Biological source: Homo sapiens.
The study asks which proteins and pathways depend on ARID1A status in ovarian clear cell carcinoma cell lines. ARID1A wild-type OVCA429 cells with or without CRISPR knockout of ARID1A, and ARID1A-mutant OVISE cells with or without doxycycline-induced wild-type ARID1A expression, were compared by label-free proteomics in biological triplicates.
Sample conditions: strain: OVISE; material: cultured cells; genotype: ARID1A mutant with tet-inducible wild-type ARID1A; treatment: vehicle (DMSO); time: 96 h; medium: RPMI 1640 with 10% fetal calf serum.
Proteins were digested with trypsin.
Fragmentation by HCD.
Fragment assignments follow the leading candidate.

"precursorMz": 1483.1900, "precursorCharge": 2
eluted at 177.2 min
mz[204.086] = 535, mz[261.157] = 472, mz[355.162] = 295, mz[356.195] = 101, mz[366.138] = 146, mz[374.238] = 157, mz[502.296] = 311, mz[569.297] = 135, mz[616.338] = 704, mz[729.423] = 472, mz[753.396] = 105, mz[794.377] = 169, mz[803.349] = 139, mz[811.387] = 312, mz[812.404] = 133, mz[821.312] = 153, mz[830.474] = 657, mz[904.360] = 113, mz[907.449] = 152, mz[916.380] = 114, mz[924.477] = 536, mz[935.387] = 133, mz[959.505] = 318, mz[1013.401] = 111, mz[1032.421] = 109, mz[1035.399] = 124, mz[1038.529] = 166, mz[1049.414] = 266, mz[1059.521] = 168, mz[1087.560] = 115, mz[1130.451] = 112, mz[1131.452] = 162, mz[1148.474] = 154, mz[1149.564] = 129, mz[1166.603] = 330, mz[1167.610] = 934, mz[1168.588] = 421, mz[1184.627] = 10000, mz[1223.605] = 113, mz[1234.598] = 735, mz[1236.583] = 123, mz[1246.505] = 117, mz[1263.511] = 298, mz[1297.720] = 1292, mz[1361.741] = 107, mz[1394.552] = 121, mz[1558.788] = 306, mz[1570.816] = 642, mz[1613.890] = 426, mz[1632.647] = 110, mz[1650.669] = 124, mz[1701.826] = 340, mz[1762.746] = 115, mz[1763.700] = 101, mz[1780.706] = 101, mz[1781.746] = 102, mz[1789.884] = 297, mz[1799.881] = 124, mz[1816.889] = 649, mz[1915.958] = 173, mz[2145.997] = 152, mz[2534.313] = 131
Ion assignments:
  261.16 y2
  374.24 y3
  502.30 y4
  616.34 y5
  729.42 y6
  830.47 y7
  959.51 y8
  1087.56 y9
  1184.63 y10
  1297.72 y11
  1570.82 y13
  1816.89 y15
  1915.96 y16
  1049.41 b10
  1148.47 b11
  1263.51 b12
  1394.55 b13
  1166.60 y10-H2O
  1167.61 y10-NH3
  1799.88 y15-NH3
  916.38 b9-H2O
  1131.45 b11-NH3
  1246.51 b12-NH3
  1650.67 b15-NH3
  1762.75 b16-H2O
  1763.70 b16-NH3
  355.16 int. PQE
Best match: VEMGTSSQNDVDMSWIPQETLNQINK via the M+1 peak (high)
Bonds covered: 14 of 25 | From protein: Translocon-associated protein subunit alpha (SSR1, P43307) | Observed mass: 2964.365 Da (M+1 peak)